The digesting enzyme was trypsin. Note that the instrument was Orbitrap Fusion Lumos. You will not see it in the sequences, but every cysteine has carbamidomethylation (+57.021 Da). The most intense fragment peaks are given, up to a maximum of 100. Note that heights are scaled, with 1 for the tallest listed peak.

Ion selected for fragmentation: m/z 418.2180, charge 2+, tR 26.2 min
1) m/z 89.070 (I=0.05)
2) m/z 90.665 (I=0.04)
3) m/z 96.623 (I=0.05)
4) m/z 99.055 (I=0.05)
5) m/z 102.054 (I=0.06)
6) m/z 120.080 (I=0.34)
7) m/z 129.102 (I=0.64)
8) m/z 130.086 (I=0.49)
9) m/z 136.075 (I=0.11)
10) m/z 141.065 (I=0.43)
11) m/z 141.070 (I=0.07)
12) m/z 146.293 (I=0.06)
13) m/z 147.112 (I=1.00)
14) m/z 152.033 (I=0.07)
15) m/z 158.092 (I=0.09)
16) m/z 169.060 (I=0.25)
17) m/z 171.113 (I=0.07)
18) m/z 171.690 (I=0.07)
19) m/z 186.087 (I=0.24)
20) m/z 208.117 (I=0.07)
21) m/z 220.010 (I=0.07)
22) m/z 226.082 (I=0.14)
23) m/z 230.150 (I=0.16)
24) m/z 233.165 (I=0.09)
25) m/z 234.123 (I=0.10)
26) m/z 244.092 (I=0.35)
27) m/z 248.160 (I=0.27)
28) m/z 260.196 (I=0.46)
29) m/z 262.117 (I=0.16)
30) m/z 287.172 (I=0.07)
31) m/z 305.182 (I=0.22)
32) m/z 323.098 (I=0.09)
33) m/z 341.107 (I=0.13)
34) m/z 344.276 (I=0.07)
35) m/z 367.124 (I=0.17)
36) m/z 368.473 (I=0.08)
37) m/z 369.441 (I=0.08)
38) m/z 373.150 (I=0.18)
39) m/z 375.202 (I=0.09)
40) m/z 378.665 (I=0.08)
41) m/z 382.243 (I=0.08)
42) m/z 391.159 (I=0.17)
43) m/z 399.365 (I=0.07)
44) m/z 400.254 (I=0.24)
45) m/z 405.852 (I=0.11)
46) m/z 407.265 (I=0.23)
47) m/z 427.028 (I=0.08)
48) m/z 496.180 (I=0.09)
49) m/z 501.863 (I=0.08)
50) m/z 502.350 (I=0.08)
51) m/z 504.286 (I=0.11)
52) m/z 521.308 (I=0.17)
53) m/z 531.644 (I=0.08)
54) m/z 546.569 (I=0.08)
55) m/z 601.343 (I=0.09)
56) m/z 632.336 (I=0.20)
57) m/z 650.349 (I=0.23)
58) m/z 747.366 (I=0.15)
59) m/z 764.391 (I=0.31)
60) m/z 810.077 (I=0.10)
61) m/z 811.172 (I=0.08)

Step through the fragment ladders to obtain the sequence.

For the precursor at m/z 418.2180 in charge state 2+, the neutral mass is 834.421 Da.

y ladder (C-terminus first), start = water + proton (19.018):
y1 147.112: +128.094 = K
y2 260.196: +113.084 = L/I
y3 407.265: +147.069 = F
y4 521.308: +114.043 = N
y5 650.349: +129.041 = E
y6 764.391: +114.042 = N
Delta mass, final y ion to intact peptide (MH+): 71.04 = A

Peptide matched to the spectrum: ANENFLK, computed mass 834.424 Da. These steps cannot tell L from I.

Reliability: 0.99
Annotated peaks: 102.054 [imm E]; 120.080 [imm F]; 129.102 [y1-18]; 130.086 [y1-17]; 147.112 [y1]; 158.092 [a2]; 169.060 [b2-17]; 186.087 [b2]; 226.082 [internal NE-18]; 234.123 [internal NF-28]; 244.092 [internal NE]; 260.196 [y2]; 262.117 [internal NF]; 373.150 [internal ENF-18]; 375.202 [internal NFL]; 391.159 [internal ENF]; 407.265 [y3]; 521.308 [y4]; 632.336 [y5-18]; 650.349 [y5]; 747.366 [y6-17]; 764.391 [y6]